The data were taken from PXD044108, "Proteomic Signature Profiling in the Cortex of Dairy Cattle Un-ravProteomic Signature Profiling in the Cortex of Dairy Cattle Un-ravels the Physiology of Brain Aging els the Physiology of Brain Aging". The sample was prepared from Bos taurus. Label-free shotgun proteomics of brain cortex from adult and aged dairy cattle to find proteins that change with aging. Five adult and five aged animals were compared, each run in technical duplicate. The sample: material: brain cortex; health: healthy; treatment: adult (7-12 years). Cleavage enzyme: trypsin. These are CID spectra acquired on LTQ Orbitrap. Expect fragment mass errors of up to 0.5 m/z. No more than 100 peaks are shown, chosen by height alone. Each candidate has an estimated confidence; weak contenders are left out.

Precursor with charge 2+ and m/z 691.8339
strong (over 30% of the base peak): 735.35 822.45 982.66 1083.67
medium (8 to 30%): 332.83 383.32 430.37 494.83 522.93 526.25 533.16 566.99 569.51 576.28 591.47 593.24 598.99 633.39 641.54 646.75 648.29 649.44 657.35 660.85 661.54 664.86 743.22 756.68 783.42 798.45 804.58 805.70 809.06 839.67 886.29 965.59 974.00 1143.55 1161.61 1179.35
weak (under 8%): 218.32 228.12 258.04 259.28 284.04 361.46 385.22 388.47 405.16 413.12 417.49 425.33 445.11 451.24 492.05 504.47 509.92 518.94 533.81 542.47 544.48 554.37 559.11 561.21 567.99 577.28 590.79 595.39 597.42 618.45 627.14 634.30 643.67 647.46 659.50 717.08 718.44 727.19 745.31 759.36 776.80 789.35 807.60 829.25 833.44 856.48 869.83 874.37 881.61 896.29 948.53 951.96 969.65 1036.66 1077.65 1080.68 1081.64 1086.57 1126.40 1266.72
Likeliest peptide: VSITC(cam)SGSSSNVGK [secure]
Monoisotopic mass: 1381.6507 Da
Mass error: +1.8 ppm
Protein match: Ig lamda chain variable region (A0A6B9SEE4)
Observed mass: 1381.653 Da
Matched peaks:
- 417.49: y4
- 504.47: y5
- 591.47: y6
- 735.35: y8
- 822.45: y9
- 982.66: y10
- 1083.67: y11
- 598.99: y12++
- 648.29: b6
- 1080.68: b11
- 718.44: y8-NH3
- 965.59: y10-NH3
- 1266.72: y13-NH3
- 383.32: b4-H2O
- 948.53: b10-H2O
- 1161.61: b12-H2O
- 1081.64: b11 isotope